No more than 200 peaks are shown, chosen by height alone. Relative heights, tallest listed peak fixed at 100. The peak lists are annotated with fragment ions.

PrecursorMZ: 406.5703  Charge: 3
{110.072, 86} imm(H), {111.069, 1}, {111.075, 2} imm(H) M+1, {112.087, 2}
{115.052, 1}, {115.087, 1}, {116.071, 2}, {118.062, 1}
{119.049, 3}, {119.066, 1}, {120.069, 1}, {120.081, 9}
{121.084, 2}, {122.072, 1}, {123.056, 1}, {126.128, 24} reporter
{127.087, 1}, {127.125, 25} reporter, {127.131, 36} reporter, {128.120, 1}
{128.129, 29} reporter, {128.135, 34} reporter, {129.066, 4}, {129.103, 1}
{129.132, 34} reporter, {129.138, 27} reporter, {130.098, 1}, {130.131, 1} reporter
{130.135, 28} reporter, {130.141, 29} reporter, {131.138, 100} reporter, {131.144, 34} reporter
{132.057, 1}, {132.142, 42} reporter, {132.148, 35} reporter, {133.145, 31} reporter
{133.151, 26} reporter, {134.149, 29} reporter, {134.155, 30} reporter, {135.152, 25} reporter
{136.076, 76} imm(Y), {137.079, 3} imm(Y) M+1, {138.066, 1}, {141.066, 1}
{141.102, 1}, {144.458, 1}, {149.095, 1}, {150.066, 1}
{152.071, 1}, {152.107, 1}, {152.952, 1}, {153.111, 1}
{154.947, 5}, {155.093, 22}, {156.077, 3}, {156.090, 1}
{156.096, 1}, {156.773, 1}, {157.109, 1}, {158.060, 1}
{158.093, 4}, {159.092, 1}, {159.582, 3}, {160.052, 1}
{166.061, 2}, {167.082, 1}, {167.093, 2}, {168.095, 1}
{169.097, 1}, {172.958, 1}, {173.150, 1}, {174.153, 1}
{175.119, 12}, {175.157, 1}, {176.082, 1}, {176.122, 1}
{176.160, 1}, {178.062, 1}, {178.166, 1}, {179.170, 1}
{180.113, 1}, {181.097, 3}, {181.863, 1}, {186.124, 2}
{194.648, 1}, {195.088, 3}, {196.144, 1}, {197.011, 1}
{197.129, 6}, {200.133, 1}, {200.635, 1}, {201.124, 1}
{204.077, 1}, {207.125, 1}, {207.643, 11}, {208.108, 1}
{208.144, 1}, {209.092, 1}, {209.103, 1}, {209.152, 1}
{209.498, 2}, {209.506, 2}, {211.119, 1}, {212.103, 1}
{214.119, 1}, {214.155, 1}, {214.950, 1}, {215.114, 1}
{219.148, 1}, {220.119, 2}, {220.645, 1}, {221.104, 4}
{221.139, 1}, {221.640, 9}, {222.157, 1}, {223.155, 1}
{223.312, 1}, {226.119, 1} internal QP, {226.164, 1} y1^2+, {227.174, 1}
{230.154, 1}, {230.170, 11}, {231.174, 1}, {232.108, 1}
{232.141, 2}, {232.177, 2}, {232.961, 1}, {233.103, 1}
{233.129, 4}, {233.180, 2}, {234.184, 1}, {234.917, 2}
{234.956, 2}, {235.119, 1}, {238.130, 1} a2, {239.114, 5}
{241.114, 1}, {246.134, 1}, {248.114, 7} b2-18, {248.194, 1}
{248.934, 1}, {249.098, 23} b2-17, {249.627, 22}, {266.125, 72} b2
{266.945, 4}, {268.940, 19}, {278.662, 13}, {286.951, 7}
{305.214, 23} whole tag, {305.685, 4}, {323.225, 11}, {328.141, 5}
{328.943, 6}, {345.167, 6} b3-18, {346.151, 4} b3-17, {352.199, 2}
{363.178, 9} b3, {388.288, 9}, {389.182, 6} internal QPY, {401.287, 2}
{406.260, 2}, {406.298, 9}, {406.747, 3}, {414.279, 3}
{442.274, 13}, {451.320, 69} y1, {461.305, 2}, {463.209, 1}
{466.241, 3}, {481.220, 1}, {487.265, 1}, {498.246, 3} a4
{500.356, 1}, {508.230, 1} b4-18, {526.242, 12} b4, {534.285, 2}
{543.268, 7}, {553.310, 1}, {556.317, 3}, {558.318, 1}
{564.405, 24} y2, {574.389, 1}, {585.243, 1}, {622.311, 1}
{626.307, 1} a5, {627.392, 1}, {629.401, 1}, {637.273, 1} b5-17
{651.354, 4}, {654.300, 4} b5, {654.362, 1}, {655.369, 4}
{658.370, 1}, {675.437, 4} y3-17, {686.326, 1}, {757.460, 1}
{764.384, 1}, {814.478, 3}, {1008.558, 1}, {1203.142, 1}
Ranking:
- HQPYQLK(tmtpro) (confidence 95%)
Elemental formula: C50[13C]7H89N13[15N]2O14; Mass error: +0.1 ppm; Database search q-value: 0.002; Organism: Homo sapiens; Observed mass: 1216.689 Da; Order not shown by the fragments: H1-Q2

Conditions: The sample was prepared from Homo sapiens. Protein cleavage by trypsin. Source instrument: Q Exactive HF-X. Processing: isotope clusters collapsed and converted to charge 1; other peaks left as measured.